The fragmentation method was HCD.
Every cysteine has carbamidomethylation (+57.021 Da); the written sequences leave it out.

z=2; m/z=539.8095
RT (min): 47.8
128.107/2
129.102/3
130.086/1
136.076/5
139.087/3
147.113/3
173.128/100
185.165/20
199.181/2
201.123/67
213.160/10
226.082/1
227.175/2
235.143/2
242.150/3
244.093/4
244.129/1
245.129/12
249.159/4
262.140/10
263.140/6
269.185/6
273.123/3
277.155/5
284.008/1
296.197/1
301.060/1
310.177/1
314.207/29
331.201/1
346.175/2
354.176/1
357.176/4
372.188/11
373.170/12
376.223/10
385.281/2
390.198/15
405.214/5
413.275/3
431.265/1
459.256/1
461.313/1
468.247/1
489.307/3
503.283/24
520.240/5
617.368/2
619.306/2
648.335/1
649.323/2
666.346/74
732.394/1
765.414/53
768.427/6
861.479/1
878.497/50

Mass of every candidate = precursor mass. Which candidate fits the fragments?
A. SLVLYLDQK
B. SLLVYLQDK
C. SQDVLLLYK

SLLVYLQDK, listed as B. Matched fragment ions of the b and y series: 7 for A, 10 for B and 2 for C.

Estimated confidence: very strong
Peaks accounted for:
173.128 → a2
666.346 → y5
201.123 → b2
765.414 → y6
878.497 → y7
314.207 → b3
503.283 → y4
185.165 → int. LV-CO
390.198 → y3
373.170 → y3-NH3
372.188 → y3-H2O
376.223 → int. LVY
262.140 → y2
213.160 → int. LV
263.140 → int. VY
136.076 → Y immonium
277.155 → int. YL
520.240 → int. YLQD
405.214 → int. YLQ
249.159 → int. YL-CO
244.093 → int. QD
357.176 → int. LQD
129.102 → y1-H2O
242.150 → int. LQ
413.275 → b4
147.113 → y1
489.307 → int. LLVY
235.143 → int. VY-CO
199.181 → int. LL-CO
227.175 → int. LL
649.323 → y5-NH3
385.281 → a4
130.086 → y1-NH3
861.479 → y7-NH3
296.197 → b3-H2O
648.335 → y5-H2O
244.129 → y2-H2O